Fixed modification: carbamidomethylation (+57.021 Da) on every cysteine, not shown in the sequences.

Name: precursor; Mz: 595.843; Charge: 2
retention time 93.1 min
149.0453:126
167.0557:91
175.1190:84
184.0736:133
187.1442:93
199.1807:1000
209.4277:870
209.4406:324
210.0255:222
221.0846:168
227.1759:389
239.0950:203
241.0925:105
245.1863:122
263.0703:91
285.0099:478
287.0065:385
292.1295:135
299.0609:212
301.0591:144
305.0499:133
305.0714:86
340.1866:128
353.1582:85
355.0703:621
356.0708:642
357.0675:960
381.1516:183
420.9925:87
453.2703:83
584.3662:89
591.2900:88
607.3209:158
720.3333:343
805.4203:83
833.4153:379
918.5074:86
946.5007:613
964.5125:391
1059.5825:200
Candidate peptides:
* LLAGDHPIELL 0.65
Assignments:
mz,ion
199.1807,a2
946.5007,b9
964.5125,y9
227.1759,b2
1059.5825,b10
381.1516,AGDH internal
607.3209,b6
340.1866,PIE internal
245.1863,y2
584.3662,y5
918.5074,a9
453.2703,PIEL internal

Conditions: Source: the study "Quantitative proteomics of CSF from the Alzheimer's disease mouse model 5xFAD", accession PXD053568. Source species: Mus musculus. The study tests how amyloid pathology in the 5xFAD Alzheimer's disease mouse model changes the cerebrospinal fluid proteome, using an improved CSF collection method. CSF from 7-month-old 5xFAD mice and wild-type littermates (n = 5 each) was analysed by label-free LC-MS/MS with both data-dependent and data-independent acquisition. Experimental condition: material: cerebrospinal fluid. The proteins had been digested by trypsin. Acquisition: HCD on Q Exactive HF.